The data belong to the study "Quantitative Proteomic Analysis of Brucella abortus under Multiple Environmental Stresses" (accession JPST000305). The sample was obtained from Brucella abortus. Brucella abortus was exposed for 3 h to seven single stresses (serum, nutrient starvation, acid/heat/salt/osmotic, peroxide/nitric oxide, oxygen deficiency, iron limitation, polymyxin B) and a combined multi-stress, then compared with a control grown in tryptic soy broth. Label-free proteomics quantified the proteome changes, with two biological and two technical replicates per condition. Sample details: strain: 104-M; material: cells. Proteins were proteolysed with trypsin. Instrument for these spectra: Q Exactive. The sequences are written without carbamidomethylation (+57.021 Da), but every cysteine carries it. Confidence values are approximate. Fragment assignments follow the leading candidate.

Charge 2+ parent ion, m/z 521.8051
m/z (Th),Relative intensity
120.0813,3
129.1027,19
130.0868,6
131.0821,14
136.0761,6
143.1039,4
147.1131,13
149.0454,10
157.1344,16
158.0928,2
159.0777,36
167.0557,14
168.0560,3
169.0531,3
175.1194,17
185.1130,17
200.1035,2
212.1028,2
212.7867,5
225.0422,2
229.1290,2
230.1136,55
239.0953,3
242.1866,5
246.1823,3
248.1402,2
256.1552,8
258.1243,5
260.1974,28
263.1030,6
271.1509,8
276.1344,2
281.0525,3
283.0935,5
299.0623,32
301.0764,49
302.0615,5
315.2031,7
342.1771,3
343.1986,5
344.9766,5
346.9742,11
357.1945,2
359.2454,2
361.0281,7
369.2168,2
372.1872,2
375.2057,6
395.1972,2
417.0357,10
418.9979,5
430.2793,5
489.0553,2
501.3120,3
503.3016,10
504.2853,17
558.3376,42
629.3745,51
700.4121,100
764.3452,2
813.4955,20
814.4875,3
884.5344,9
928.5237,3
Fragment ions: 131.08 [a2] | 158.09 [y1-NH3] | 159.08 [b2] | 175.12 [y1] | 200.10 [int(AAG)] | 212.10 [b3-H2O] | 230.11 [b3] | 315.20 [a4] | 343.20 [b4] | 359.25 [y3] | 430.28 [y4] | 501.31 [y5] | 558.34 [y6] | 629.37 [y7] | 700.41 [y8] | 813.50 [y9] | 884.53 [y10]
Call: SAAIAAGAAAIR
Conf.: 99%
Other possibilities: none in contention
PTMs: none
Elemental formula: C44H79N15O14
Calculated monoisotopic mass: 1041.5931 Da
Mass error: +2.4 ppm
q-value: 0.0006
From protein: Histidinol-phosphate aminotransferase (hisC, Q57AR7)
Residues: 256-267
Organism: Brucella abortus
Measured neutral mass: 1041.596 Da
Stretches of unproven order: S1-A2, A10-I11